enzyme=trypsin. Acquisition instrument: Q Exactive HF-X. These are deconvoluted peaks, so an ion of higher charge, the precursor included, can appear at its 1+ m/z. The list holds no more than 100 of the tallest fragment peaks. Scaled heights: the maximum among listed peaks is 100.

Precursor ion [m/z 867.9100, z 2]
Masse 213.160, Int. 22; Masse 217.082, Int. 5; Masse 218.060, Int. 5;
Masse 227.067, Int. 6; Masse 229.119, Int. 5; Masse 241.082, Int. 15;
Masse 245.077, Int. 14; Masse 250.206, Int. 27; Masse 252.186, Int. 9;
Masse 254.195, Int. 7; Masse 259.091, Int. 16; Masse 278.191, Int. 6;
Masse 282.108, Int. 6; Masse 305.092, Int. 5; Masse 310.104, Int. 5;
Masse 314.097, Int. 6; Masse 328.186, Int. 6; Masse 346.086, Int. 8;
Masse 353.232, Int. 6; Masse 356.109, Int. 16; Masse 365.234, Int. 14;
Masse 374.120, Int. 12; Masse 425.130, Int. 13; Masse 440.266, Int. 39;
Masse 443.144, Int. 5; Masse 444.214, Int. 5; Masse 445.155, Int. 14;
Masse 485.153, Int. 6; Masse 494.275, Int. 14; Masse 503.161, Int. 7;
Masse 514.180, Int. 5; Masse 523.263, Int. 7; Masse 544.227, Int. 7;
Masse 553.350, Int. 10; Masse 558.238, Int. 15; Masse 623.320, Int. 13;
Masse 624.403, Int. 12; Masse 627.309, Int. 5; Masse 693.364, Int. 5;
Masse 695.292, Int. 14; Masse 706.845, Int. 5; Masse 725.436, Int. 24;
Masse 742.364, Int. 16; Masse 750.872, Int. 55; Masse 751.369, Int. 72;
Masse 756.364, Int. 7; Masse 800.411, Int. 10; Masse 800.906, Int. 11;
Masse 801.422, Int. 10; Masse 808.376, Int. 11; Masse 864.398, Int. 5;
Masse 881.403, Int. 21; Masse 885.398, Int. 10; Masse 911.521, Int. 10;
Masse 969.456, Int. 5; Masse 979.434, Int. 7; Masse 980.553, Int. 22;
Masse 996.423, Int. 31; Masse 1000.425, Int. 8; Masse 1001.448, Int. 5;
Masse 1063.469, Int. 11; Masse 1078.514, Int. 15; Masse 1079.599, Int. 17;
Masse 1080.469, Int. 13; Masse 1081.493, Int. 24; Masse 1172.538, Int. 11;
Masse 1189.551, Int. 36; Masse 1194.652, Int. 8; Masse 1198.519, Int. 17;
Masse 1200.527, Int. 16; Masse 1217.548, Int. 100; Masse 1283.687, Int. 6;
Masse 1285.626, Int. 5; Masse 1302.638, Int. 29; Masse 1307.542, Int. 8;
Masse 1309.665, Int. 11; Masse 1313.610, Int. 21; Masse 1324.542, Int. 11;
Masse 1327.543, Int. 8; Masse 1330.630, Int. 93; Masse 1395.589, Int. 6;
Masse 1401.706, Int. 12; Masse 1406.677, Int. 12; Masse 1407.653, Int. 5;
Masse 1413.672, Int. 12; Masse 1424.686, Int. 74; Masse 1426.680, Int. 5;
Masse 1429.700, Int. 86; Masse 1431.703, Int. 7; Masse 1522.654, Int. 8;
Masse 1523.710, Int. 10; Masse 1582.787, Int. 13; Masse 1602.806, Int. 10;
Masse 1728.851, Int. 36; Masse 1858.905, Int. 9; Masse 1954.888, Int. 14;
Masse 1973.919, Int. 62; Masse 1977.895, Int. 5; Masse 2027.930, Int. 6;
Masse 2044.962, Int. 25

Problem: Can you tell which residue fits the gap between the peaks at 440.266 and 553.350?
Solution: The interval measures 113.084 and matches leucine or isoleucine (L/I), residue mass 113.084.

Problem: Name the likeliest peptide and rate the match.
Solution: IVDDDVS(ph)WTAISTTK(+4) (confident, 99%)

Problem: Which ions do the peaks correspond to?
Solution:
252.19	y2
353.23	y3
440.27	y4
553.35	y5
725.44	y7
911.52	y8
1078.51	y9
1522.65	y13
213.16	b2
328.19	b3
558.24	b5
1079.60	y10-H3PO4
1309.67	y12-H3PO4
1424.69	y13-H3PO4

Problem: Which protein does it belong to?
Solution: BUD13 homolog (BUD13, Q9BRD0), residues 51 to 65.

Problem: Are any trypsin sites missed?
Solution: There are none.